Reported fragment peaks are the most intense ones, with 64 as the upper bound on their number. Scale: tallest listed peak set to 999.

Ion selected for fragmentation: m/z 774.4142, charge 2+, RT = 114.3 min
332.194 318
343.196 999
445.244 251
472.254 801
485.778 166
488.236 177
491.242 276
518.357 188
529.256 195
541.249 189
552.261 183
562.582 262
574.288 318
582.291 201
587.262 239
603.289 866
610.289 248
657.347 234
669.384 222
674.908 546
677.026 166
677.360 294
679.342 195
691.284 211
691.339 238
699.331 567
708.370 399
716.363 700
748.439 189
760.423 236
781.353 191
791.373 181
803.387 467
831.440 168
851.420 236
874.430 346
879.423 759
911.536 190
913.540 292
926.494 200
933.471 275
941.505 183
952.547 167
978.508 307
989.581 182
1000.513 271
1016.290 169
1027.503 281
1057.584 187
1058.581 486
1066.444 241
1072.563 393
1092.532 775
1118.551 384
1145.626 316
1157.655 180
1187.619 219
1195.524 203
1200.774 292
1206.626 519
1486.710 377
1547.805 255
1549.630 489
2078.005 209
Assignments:
343.196 → y3 +PIN
669.384 → y6 +VNL
332.194 → b3 +AFL
716.363 → b7
879.423 → b8 +Y
978.508 → b9 +V
1092.532 → b10 +N
472.254 → b5-H2O
1187.619 → b11-H2O
1547.805 → precursor
Peptide: AFLASPEYVNLPIN (prob. 0.75)

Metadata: Organism of origin: Homo sapiens. Recorded for this sample: material: esophageal biopsy. The peptides result from digestion with trypsin. The measurements were made on timsTOF Pro 2.